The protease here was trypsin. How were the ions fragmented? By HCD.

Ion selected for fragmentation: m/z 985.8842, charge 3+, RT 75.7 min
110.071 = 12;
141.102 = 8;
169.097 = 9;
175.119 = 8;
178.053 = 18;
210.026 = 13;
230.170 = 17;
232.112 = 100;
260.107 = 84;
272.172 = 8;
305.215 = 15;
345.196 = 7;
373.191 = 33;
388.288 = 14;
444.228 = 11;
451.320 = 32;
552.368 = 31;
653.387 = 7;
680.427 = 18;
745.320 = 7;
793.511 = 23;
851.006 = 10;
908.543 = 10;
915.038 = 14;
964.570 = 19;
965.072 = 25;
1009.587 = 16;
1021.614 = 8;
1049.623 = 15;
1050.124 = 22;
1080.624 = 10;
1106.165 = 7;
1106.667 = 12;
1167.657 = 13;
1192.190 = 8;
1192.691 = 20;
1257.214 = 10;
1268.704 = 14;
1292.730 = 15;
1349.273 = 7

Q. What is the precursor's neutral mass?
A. Mass (neutral) 2954.631 Da, computed as (m/z − 1.00728) × 3.

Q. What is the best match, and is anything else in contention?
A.
  C(cam)VIAEGDLGIVQK(tmtpro)TSATDLQTK(tmtpro) | confident

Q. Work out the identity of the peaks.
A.
- a2, 232.112
- b2, 260.107
- intact tag, 305.215
- a3, 345.196
- b3, 373.191
- b4, 444.228
- y1, 451.320
- y2, 552.368
- y3, 680.427
- b7, 745.320
- y4, 793.511
- y10²⁺, 851.006
- y5, 908.543
- y11²⁺, 915.038
- y12²⁺, 964.570
- y12²⁺+i, 965.072
- y6, 1009.587
- y14²⁺, 1049.623
- y14²⁺+i, 1050.124
- y7, 1080.624
- y15²⁺, 1106.165
- y15²⁺+i, 1106.667
- y8, 1167.657
- y17²⁺, 1192.190
- y17²⁺+i, 1192.691
- y9, 1268.704